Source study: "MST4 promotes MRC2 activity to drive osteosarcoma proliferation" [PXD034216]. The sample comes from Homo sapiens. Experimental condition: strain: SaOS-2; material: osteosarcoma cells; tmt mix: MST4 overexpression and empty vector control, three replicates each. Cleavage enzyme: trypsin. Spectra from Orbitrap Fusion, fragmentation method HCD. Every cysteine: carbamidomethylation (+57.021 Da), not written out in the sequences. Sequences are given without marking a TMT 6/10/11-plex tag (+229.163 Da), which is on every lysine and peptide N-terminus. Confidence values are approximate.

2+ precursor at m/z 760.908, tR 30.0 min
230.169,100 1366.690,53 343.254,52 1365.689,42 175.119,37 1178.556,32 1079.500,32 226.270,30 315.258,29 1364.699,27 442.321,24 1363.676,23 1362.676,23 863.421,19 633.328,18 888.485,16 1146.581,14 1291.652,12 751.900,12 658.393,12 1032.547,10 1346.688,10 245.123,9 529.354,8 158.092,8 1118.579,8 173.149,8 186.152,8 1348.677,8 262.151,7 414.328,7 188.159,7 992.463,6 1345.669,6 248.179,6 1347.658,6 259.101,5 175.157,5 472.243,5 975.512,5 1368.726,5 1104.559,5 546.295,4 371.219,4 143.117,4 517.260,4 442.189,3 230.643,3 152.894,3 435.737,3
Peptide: LVSETESGNISR
Probability: 0.99
Lower-ranked matches: none
Modifications: only the fixed ones; Theoretical neutral mass: 1519.8045 Da; Matched intensity: 62%; Backbone bonds with an ion: 10 of 11; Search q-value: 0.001; Protein: RNA cytosine C(5)-methyltransferase NSUN2 (NSUN2, Q08J23); Position in protein: 149-160; Observed mass: 1519.801 Da; Stretches of unproven order: T5-E6
Fragment ions: 230.169: intact tag, 343.254: b1, 175.119: y1, 1178.556: y11, 1079.500: y10, 315.258: a1, 442.321: b2, 863.421: y8, 633.328: y6, 888.485: b6, 1146.581: b9, 751.900: prec-H2O++, 658.393: b4, 1032.547: b8, 1346.688: b11, 245.123: y2-NH3, 529.354: b3, 158.092: y1-NH3, 1118.579: a9, 262.151: y2, 414.328: a2, 992.463: y9, 259.101: SGN internal, 975.512: b7, 546.295: y5